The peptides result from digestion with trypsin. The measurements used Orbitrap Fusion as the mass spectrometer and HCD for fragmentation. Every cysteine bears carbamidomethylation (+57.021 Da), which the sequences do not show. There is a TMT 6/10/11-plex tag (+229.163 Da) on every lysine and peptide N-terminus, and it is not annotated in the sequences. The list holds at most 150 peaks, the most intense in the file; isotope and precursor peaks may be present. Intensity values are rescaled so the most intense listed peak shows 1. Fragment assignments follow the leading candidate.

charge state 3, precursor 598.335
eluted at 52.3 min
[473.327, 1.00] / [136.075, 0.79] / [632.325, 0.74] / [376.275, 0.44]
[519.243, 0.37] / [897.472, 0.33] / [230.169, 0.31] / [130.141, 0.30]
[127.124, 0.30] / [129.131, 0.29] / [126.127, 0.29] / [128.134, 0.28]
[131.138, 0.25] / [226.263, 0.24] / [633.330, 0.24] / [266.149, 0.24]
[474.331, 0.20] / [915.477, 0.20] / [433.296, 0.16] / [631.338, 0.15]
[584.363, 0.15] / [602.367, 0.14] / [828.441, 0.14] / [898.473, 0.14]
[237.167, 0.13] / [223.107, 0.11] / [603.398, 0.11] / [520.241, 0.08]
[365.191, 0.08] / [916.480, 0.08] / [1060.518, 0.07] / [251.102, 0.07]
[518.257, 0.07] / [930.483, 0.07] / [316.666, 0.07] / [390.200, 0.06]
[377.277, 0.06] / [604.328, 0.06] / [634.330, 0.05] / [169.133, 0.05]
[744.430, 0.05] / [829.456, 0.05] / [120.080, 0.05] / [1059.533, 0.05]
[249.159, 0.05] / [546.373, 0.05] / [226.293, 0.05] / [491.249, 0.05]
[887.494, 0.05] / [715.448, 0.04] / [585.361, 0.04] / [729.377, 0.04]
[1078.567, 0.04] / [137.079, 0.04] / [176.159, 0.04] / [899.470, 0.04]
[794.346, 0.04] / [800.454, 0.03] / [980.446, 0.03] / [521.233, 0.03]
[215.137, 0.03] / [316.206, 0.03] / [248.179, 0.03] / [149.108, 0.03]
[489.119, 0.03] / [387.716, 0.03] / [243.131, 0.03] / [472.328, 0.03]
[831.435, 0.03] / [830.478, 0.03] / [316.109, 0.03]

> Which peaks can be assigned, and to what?
y1 +K at 376.275 | y2 +P at 473.327 | y2^2 at 237.167 | y3 +E at 602.367 | y4 +L at 715.448 | b1 +C at 390.200 | b2 +E at 519.243 | b3 +L at 632.325 | b4 +P at 729.377 | b5 +V at 828.441 | b6 +S at 915.477 | y3-H2O at 584.363 | b6-H2O at 897.472 | a2 at 491.249 | a3 at 604.328 | a5 at 800.454 | int EL-CO at 215.137 | int SY-CO at 223.107 | int EL at 243.131 | int SY at 251.102 | imm Y at 136.075 | tag ion at 230.169 | reporter ion at 126.127 | reporter ion at 127.124 | reporter ion at 128.134 | reporter ion at 129.131 | reporter ion at 130.141 | reporter ion at 131.138 | imm Y+i at 137.079 | y1+i at 377.277 | y2+i at 474.331 | b3+i at 633.330 | b3+2i at 634.330 | b6-H2O+i at 898.473 | b6-H2O+2i at 899.470 | b6+i at 916.480

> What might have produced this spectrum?
  CELPVSYLEPK	99%

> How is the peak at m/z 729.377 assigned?
m/z 729.377 represents b4, namely the first 4 residues (CELP), charge 1+.